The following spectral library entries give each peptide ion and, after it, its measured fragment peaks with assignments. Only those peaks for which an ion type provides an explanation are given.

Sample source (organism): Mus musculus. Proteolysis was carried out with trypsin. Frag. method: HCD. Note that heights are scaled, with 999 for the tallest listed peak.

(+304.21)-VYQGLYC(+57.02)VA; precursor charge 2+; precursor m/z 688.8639
136.076   522 imm(Y)
189.123   66 y2
232.111   165 C(+57.02)V-CO internal
260.107   80 C(+57.02)V internal
296.106   20 YC(+57.02)-CO internal
305.214   31 cleaved tag
324.101   82 YC(+57.02) internal
349.154   50 y3
376.288   42 a1
404.283   206 b1
423.170   20 YC(+57.02)V internal
567.346   141 b2
667.408   21 a3
695.405   218 b3
735.401   18 b4-NH3
752.426   999 b4
837.516   141 a5
848.483   31 b5-NH3
865.510   761 b5
1000.579   63 a6
1028.573   321 b6
1160.611   38 a7
1188.604   74 b7
How sure: confident

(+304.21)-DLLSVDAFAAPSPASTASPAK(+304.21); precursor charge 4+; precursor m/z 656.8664
120.081   975 imm(F)
215.103   130 VD internal
302.135   258 SVD internal
310.209   294 y3^2+
353.182   139 APSP internal
451.321   518 y1
509.792   290 y8-H2O^2+
522.358   230 y2
533.326   184 b2
567.329   254 y9^2+
619.411   999 y3
646.410   627 b3
659.371   273 y11^2+
706.443   471 y4
715.432   323 b4-H2O
733.442   354 b4
777.481   170 y5
947.539   384 b6
1018.575   522 b7
1307.718   154 b10
How sure: confident

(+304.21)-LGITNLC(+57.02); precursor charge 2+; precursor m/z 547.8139
179.048   899 y1
198.087   50 TN-H2O internal
200.139   53 NL-CO internal
216.098   83 TN internal
228.134   41 NL internal
292.133   243 y2
305.214   43 cleaved tag
329.182   62 ITN internal
389.149   40 y3-NH3
390.304   36 a1
418.299   151 b1
475.321   377 b2
490.196   41 y4-NH3
539.301   26 precursor-NH3^2+
560.409   130 a3
588.404   553 b3
671.441   178 b4-H2O
689.452   302 b4
775.501   92 a5
785.485   108 b5-H2O
786.474   25 b5-NH3
803.495   999 b5
888.585   95 a6
916.580   267 b6
How sure: confident

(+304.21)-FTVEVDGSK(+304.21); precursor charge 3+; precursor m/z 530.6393
183.113   65 TV-H2O internal
201.123   65 TV internal
215.103   80 VD internal
229.119   43 VE internal
260.675   49 y2-H2O^2+
269.680   50 y2^2+
305.214   79 cleaved tag
451.321   624 y1
452.284   130 b1
535.321   148 b2-H2O
538.353   174 y2
553.331   350 b2
577.363   50 y3-H2O
595.374   376 y3
624.406   46 a3
634.390   83 b3-H2O
652.399   485 b3
692.391   136 y4-H2O
710.401   411 y4
753.448   57 a4
781.442   999 b4
791.458   57 y5-H2O
809.470   54 y5
880.518   47 b5
How sure: confident

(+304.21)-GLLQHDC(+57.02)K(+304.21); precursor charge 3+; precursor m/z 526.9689
253.093   210 HD internal
305.214   184 cleaved tag
362.236   154 b1
432.222   455 y4^2+
447.325   124 a2
451.321   485 y1
475.321   661 b2
484.779   323 b6^2+
521.297   117 precursor-NH3^3+
521.628   125 precursor-NH3^3+ isotope
588.404   689 b3
611.351   723 y2
716.463   999 b4
726.378   951 y3
863.437   356 y4
How sure: confident

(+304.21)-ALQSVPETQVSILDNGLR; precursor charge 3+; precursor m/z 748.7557
175.119   364 y1
199.108   227 PE-CO internal
227.103   383 PE internal
376.252   349 b1
456.210   247 PETQ internal
459.268   419 y4
489.336   371 b2
574.294   198 y5
617.395   327 b3
686.416   662 b4-H2O
687.378   302 y6
704.427   726 b4
775.500   224 a5
785.485   474 b5-H2O
803.495   999 b5
887.495   999 y8
986.563   489 y9
1215.670   204 y11
1441.768   652 y13
1442.770   661 y13 isotope
How sure: confident